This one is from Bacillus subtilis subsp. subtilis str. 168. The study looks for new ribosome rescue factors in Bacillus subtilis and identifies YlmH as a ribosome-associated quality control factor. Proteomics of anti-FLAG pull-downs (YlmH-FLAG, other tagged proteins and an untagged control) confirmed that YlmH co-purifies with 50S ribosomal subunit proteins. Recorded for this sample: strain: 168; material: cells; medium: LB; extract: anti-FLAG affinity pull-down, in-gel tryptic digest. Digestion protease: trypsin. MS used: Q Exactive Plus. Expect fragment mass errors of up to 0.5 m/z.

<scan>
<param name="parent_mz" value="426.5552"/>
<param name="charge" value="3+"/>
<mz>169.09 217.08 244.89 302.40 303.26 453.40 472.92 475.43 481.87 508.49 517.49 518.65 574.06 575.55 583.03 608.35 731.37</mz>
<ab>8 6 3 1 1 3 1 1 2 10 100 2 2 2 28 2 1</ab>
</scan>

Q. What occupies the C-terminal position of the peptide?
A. The residue is lysine (K).

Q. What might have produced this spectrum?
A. LMAETEKGDRK
Confidence: near certain

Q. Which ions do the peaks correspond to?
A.
517.49  y9++
583.03  y10++
508.49  y9-H2O++
574.06  y10-H2O++
217.08  a2

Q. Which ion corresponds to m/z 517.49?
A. m/z 517.49 corresponds to y9++, i.e. the last 9 residues (AETEKGDRK), charge 2+.

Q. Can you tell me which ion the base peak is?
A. Ion y9++ is the peak at m/z 517.49: the last 9 residues (AETEKGDRK), charge 2+.

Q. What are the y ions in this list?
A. y9 and y10.

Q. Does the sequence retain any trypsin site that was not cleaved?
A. Missed cleavage count: 2; located after K7 and R10.